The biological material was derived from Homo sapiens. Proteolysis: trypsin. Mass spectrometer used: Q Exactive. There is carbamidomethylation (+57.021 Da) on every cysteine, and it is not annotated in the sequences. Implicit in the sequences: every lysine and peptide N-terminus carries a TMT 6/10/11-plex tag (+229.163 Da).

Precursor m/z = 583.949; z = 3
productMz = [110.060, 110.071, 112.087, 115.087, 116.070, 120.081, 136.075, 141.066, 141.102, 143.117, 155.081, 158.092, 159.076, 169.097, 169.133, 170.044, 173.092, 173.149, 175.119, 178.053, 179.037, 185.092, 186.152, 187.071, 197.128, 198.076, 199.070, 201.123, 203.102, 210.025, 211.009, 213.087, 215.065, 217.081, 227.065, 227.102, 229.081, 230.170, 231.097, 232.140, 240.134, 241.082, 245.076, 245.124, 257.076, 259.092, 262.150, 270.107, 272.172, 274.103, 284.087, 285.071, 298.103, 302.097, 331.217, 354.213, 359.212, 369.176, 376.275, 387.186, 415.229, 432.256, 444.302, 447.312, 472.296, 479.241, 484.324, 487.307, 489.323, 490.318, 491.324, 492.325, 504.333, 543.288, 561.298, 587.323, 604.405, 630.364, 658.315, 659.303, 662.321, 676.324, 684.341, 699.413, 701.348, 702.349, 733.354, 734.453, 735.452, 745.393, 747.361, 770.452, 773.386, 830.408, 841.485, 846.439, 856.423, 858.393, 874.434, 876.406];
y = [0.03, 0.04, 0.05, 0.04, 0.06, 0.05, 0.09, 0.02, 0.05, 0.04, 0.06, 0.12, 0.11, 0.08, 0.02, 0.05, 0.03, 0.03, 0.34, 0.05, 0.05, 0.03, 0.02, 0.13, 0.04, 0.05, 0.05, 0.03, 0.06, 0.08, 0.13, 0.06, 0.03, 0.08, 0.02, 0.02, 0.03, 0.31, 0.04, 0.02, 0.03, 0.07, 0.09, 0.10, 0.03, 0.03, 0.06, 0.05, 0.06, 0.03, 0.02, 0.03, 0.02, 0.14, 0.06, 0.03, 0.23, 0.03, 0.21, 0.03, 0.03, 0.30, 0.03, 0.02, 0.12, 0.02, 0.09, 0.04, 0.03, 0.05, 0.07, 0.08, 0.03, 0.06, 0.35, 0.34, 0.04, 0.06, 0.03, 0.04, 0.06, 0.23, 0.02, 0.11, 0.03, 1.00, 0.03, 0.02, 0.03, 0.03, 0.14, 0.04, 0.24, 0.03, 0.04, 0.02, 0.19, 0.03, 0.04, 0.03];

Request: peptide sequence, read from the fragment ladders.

The precursor appears at m/z 583.949 with charge 3+; its neutral mass is 1748.825 Da.

y series, reading in from the C-terminus, initial value water plus a proton (19.018):
y1 175.119: +156.101 = R
y2 262.150: +87.031 = S
y4 432.256: +170.106 = maybe A + V, or G + L/I; order not shown
y5 561.298: +129.042 = E
y6 676.324: +115.026 = possibly D
y7 747.361: +71.037 = A
y8 876.406: +129.045 = E
Whole peptide (MH+) minus the last y ion: 873.43 = a stretch of undetermined residues

For the b series, read from the N-terminus and start from a proton (1.007):
b1 359.212: +358.205 = E with the terminal +229.16
b2 472.296: +113.084 = L/I
b3 587.323: +115.027 = D
b4 702.349: +115.026 = D
b5 773.386: +71.037 = A
b6 874.434: +101.048 = T

Together the steps give ELDDATEA[115.026 Da]E[170.106 Da]SR, with each open stretch written as its mass. Any L could be I.

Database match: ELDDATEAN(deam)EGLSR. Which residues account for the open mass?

The gap of 115.026 is N(deam), calculated 115.027.
The gap of 170.106 is GL, calculated 170.106.
Peptide mass: 1748.827 Da (calculated).

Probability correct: 99%
Identified fragments:
112.087 imm R-NH3
155.081 int. AT-H2O
158.092 y1-NH3
159.076 int. DA-CO
173.092 int. AT
175.119 y1
187.071 int. DA
201.123 int. LS
203.102 int. TE-CO
213.087 int. TE-H2O
217.081 int. N(deam)E-CO
227.065 int. N(deam)E-H2O
230.170 cleaved tag
231.097 int. TE
245.076 int. N(deam)E
245.124 y2-NH3
262.150 y2
302.097 int. DDA
331.217 a1
359.212 b1
387.186 int. EGLS
415.229 y4-NH3
432.256 y4
444.302 a2
472.296 b2
543.288 y5-H2O
561.298 y5
587.323 b3
658.315 y6-H2O
659.303 y6-NH3
676.324 y6
684.341 b4-H2O
702.349 b4
745.393 a5
747.361 y7
773.386 b5
846.439 a6
856.423 b6-H2O
858.393 y8-H2O
874.434 b6
876.406 y8